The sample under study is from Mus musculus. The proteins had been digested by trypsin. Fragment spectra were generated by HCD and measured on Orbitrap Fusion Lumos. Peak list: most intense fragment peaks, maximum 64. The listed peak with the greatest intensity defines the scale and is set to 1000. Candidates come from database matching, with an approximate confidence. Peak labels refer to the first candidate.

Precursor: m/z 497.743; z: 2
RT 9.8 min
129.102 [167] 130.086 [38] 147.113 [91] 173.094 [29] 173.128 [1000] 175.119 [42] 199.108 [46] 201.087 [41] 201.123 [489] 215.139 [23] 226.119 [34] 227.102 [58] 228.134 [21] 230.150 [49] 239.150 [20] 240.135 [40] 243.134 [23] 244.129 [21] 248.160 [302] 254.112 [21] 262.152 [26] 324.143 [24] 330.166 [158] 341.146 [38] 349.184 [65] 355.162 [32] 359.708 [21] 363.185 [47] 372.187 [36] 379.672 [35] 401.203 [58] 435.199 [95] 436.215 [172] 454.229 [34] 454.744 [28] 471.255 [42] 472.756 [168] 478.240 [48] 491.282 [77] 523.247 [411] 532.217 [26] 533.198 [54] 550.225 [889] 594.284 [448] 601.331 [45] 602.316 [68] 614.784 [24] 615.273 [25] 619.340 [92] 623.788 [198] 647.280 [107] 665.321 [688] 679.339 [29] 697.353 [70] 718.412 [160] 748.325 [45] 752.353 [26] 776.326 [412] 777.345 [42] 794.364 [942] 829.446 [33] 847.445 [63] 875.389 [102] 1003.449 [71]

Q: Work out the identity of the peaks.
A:
  175.119 y1 +R
  262.152 y2 +S
  349.184 y3 +S
  436.215 y4 +S
  523.247 y5 +S
  594.284 y6 +A
  665.321 y7 +A
  794.364 y8 +E
  454.229 y9++ +L
  201.123 b2 +SL
  330.166 b3 +E
  401.203 b4 +A
  777.345 y8-NH3
  173.128 a2
  173.094 int. EA-CO
  201.087 int. EA
  215.139 int. LE-CO
  243.134 int. LE

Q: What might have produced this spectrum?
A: SLEAASSSSR (prob. 99%)

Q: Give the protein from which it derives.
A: Large ribosomal subunit protein mL46 (Mrpl46, Q9EQI8), residues 31 to 40.